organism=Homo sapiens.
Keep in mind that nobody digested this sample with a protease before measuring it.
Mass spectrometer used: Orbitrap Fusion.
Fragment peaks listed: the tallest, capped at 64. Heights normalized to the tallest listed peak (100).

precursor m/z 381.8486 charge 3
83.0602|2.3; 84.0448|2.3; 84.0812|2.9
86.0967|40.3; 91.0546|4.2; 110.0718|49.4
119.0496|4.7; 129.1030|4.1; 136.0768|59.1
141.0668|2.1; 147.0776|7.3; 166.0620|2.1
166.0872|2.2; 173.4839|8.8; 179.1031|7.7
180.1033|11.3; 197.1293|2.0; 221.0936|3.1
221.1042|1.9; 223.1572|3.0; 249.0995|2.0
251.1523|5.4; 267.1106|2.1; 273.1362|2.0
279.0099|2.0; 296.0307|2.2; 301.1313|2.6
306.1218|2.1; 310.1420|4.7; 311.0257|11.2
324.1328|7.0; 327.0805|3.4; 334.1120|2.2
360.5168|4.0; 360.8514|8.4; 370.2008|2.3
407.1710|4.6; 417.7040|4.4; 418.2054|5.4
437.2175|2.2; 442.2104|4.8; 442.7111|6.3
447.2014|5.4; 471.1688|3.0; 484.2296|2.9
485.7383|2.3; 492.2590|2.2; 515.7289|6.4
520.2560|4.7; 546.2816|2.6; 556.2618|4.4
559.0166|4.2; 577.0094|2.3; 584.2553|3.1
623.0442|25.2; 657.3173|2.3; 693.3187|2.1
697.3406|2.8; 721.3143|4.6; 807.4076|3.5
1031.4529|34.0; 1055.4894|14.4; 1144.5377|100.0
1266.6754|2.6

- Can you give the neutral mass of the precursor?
  The value is 1142.524 Da, the product of (m/z − 1.00728) and 3.

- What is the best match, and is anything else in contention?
    LM(ox)GEHIHYGA	high, 99%

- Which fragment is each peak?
  - 136.0768: imm Y
- 110.0718: imm H
- 86.0967: imm L/I
- 147.0776: y2
- 324.1328: internal GEH
- 515.7289: y9(2+)
- 447.2014: y4
- 442.2104: y8(2+)
- 310.1420: y3
- 520.2560: b5-64
- 556.2618: a5
- 417.7040: b7(2+)
- 360.5168: p-64(3+)
- 584.2553: b5
- 471.1688: internal M(ox)GEH
- 697.3406: b6
- 84.0448: imm E-18
- 437.2175: internal GEHI
- 334.1120: internal M(ox)GE
- 306.1218: internal GEH-18
- 197.1293: b2-64

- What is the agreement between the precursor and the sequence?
  A theoretical m/z of 381.8466 puts the error at +5.3 ppm.

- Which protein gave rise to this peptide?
  Cbp/p300-interacting transactivator 2 (CITED2, Q99967), residues 51 to 60.